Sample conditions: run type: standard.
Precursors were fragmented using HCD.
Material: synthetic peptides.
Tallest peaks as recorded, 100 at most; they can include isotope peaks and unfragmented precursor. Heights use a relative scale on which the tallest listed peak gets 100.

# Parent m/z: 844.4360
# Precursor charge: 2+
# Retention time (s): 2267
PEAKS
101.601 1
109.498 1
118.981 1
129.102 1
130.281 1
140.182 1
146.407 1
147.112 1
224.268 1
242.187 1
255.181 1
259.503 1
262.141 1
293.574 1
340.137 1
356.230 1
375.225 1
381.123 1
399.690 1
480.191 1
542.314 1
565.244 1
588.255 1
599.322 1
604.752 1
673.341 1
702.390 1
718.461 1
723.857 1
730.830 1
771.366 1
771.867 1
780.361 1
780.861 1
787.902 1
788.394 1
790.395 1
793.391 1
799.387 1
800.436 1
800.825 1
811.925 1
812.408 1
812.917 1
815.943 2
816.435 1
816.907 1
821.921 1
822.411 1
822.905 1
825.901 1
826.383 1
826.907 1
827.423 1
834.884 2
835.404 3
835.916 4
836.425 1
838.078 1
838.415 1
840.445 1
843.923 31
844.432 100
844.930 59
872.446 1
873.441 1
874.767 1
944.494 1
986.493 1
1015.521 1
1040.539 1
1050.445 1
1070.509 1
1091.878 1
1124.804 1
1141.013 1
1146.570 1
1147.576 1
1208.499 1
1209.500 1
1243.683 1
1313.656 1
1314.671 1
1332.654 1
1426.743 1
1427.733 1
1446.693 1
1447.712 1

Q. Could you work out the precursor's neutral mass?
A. M = (m/z − 1.00728) × 2 = 1686.857 Da.

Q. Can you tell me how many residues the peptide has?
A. A total of 14 residues.

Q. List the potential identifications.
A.
1. IKNWMAQNPMVLDK: 99%

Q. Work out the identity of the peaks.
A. 147.112 y1, 262.141 y2, 375.225 y3, 702.390 y6, 944.494 y8, 1015.521 y9, 1146.570 y10, 1332.654 y11, 1446.693 y12, 723.857 y12 2+, 787.902 y13 2+, 242.187 b2, 356.230 b3, 542.314 b4, 872.446 b7, 986.493 b8, 1313.656 b11, 1426.743 b12, 129.102 y1-H2O, 835.916 prec-NH3 2+, 836.425 prec-NH3 2+ M+1, 1147.576 y10 M+1, 1314.671 b11 M+1

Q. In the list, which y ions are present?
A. y1, y2, y3, y6, y8, y9, y10, y11, y12 and y13.

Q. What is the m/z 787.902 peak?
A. The peak at m/z 787.902 is the ion y13 2+, which here means the last 13 residues (KNWMAQNPMVLDK), charge 2+.